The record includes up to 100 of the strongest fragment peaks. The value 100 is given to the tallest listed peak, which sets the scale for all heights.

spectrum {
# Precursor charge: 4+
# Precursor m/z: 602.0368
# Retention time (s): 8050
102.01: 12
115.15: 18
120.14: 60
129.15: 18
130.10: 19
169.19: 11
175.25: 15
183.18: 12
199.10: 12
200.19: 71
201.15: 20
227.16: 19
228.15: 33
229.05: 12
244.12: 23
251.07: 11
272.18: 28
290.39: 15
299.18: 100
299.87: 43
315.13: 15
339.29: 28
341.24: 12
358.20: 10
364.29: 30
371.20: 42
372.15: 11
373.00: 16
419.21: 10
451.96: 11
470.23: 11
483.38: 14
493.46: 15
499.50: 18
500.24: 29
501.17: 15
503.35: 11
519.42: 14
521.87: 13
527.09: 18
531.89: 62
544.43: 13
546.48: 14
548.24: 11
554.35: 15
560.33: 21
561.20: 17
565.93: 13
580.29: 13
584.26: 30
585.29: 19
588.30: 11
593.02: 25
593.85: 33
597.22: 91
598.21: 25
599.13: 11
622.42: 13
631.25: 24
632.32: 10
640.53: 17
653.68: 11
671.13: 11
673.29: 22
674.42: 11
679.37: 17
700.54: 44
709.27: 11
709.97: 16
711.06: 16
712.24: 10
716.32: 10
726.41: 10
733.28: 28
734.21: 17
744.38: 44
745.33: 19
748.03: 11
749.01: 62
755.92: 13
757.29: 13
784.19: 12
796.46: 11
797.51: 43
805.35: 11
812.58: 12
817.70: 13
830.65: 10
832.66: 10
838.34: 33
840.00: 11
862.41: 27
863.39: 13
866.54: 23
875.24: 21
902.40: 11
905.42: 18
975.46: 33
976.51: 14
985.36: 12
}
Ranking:
  GGEADNLDEFLKEFENPEVPR | 0.99
Mods: none; Chemical formula: C105H157N27O38; Theoretical neutral mass: 2404.1183 Da; Bond coverage: 12 of 20; Protein match: Double-strand-break repair protein rad21 homolog (Rad21, Q61550); Protein positions: 407-427; Protein's organism: Mus musculus; Residues whose order the peaks leave open: D5-L7, E9-F10, L11-E13, F14-N16
Assigned peaks:
299.18,y5++
597.22,y5
120.14,imm. F
371.20,y3
500.24,y4
272.18,y2
598.21,y5 M+1
244.12,b3
875.24,y14++
115.15,b2
679.37,y11++
709.97,b13++
315.13,b4
175.25,y1
817.70,y13++
372.15,y3 M+1

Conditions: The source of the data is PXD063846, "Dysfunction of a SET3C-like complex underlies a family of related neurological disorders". The biological source of the sample is Mus musculus. Sample conditions: material: cells; treatment: bait: wild-type EGFP-ANKRD11. Protease for the digest: trypsin. Precursor fragmentation: HCD. Fragment m/z values are accurate only to about 0.5.